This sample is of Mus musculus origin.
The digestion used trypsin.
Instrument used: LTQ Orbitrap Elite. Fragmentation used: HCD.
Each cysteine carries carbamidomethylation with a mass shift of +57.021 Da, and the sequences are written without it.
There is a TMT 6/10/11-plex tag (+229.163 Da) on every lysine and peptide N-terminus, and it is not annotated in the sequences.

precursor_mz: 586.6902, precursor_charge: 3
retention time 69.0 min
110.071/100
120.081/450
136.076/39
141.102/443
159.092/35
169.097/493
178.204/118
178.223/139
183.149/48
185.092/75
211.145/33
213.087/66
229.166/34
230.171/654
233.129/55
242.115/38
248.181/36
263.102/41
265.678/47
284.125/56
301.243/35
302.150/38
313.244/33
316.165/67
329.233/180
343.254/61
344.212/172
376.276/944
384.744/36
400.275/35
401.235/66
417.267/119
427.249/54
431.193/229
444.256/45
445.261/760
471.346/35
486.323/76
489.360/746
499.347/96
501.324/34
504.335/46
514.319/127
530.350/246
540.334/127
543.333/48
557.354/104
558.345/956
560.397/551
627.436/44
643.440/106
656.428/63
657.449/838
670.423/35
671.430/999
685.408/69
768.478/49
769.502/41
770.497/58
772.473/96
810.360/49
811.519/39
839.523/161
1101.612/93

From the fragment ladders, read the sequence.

Neutral precursor mass: 1757.049 Da, from m/z 586.6902 at charge 3+.

y ions: C-terminus first, starting mass water plus a proton (19.018):
y1 376.276: +357.258 = K(+229.16)
y2 489.360: +113.084 = L/I
y3 560.397: +71.037 = A
y4 657.449: +97.052 = P
y5 772.473: +115.024 = D
From the last y ion to the whole peptide (MH+): 985.58 = residues not identified by this step

Beginning at a proton (1.007), read the b ions from the N-terminus:
b1 344.212: +343.205 = N with the terminal +229.16
b2 445.261: +101.049 = T
b3 558.345: +113.084 = L/I
b4 671.430: +113.085 = L/I
b5 768.478: +97.048 = P
b6 839.523: +71.045 = A
b8 1101.612: +262.089 = perhaps D + F, or M + M (order unknown)

Across the two ladders, b 839.523 to the complement of y 772.473: 147.07 = F

The spectrum is assigned to NTILPAFDPALK, calculated mass 1757.049 Da. Caveat: nothing in these steps tells L from I.

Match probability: 0.99
Interpreted peaks:
mz,ion
376.276,y1 +K
489.360,y2 +L
560.397,y3 +A
657.449,y4 +P
772.473,y5 +D
344.212,b1 +N
445.261,b2 +T
558.345,b3 +I
671.430,b4 +L
768.478,b5 +P
839.523,b6 +A
1101.612,b8 +FD
471.346,y2-H2O
427.249,b2-H2O
540.334,b3-H2O
417.267,a2
530.350,a3
811.519,a6
141.102,PA-CO internal
169.097,PA internal
183.149,LP-CO internal
185.092,DP-CO internal
211.145,LP internal
213.087,DP internal
263.102,FD internal
284.125,DPA internal
316.165,PAF internal
431.193,PAFD internal
120.081,Imm-F
230.171,intact tag